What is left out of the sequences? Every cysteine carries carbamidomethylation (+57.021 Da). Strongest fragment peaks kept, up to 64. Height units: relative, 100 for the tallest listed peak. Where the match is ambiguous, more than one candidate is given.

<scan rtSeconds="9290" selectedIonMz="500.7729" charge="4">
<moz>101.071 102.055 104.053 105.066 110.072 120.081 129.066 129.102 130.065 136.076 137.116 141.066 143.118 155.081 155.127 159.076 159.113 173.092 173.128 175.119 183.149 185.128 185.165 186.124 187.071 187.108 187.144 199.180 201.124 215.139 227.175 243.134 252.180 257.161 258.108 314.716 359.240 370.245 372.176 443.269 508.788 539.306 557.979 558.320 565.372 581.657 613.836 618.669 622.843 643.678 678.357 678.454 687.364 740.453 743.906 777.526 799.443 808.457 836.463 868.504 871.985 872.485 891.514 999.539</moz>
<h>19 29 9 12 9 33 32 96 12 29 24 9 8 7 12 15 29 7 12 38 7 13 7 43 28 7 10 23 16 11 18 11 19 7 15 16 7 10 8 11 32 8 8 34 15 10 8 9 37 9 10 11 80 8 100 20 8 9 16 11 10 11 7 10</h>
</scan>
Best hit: AGEAGKLEEVMQELRALR
Certainty: almost certain
PTMs: none | Monoisotopic mass: 1999.0521 Da | Precursor mass error: +5.2 ppm | Intensity explained: 59% | Neutral mass: 1999.062 Da
Peaks accounted for:
a2	101.071
imm(E)	102.055
imm(M)	104.053
b2	129.066
int GE-CO	159.076
y1	175.119
int AL	185.128
int GK	186.124
int GE	187.071
int LE-CO	215.139
int LE	243.134
int AGK	257.161
b3	258.108
y5++	314.716
y3	359.240
int AGKL	370.245
int LEE	372.176
y7++	443.269
y8++	508.788
y14+++	557.979
y9++	558.320
y15+++	581.657
y10-H2O++	613.836
y10++	622.843
y17+++	643.678
y11-H2O++	678.357
y11++	687.364
y12++	743.906
y13-NH3++	799.443
y14++	836.463
y7-NH3	868.504
y15++	871.985
y15++ 13C	872.485
y8-NH3	999.539

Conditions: Taxon: Homo sapiens. Recorded for this sample: material: breast tumour tissue (FFPE) spiked with super-SILAC mix. Proteolysis: trypsin. Fragmented by HCD.